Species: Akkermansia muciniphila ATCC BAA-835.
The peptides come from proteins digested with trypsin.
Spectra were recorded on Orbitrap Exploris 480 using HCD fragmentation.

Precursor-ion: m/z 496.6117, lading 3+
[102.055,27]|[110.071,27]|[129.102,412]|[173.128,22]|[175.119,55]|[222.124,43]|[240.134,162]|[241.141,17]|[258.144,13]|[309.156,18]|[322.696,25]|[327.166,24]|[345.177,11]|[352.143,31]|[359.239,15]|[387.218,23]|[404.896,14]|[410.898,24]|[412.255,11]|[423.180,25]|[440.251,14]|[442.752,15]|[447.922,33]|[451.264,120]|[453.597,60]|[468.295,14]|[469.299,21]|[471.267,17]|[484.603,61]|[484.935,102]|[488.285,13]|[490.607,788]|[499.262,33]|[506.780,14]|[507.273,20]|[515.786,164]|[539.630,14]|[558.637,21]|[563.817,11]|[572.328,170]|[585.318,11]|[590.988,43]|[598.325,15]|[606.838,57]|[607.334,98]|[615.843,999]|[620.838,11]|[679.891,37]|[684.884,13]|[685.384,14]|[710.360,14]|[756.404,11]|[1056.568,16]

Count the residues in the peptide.
Residue count: 12.

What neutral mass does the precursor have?
Evaluating 3 × (m/z − 1.00728) gives 1486.813 Da.

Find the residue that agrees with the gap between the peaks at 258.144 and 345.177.
For a gap of 87.033, the match is serine (S), with residue mass 87.032.

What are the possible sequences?
EKSLEKEREALR (prob. 99%)

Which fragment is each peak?
y1 +R	175.119
y3 +AL	359.239
y4 +E	488.285
y5++ +R	322.696
y6++ +E	387.218
y7++ +K	451.264
y8++ +E	515.786
y9++ +L	572.328
y10++ +S	615.843
y10+++	410.898
y11++ +K	679.891
y11+++	453.597
b2 +EK	258.144
b3 +S	345.177
y6-NH3	756.404
y7-NH3++	442.752
y8-H2O++	506.780
y8-NH3++	507.273
y9-NH3++	563.817
y10-H2O++	606.838
y10-NH3++	607.334
b2-H2O	240.134
b3-H2O	327.166
b4-H2O	440.251
a1	102.055
precursor-H2O+++	490.607
b2-H2O isotope	241.141